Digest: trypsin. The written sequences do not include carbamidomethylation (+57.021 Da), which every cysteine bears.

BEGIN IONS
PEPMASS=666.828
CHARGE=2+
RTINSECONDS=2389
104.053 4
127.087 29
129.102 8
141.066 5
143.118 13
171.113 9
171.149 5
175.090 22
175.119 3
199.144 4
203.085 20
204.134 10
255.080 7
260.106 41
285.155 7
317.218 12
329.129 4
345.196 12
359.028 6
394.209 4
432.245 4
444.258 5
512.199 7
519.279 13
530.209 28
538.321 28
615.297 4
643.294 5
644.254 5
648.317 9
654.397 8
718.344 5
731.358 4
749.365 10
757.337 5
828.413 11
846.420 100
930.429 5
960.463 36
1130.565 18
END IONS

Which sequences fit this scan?
AMGLNPTESDIGK
ID confidence: very strong

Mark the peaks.
104.053 imm. M, 129.102 y(1)-H2O+, 143.118 int. GL-CO, 171.113 int. GL, 175.090 a(2)+, 203.085 b(2)+, 204.134 y(2)+, 260.106 b(3)+, 285.155 int. GLN, 317.218 y(3)+, 432.245 y(4)+, 519.279 y(5)+, 530.209 int. PTESD, 643.294 int. PTESDI, 648.317 y(6)+, 731.358 y(7)-H2O+, 749.365 y(7)+, 828.413 y(8)-H2O+, 846.420 y(8)+, 960.463 y(9)+, 1130.565 y(11)+

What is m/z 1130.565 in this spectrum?
The peak at m/z 1130.565 is the ion y(11)+, which here means the last 11 residues (GLNPTESDIGK), charge 1+.

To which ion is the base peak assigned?
m/z 846.420: y(8)+, the last 8 residues (PTESDIGK), charge 1+.

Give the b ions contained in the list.
b2 and b3.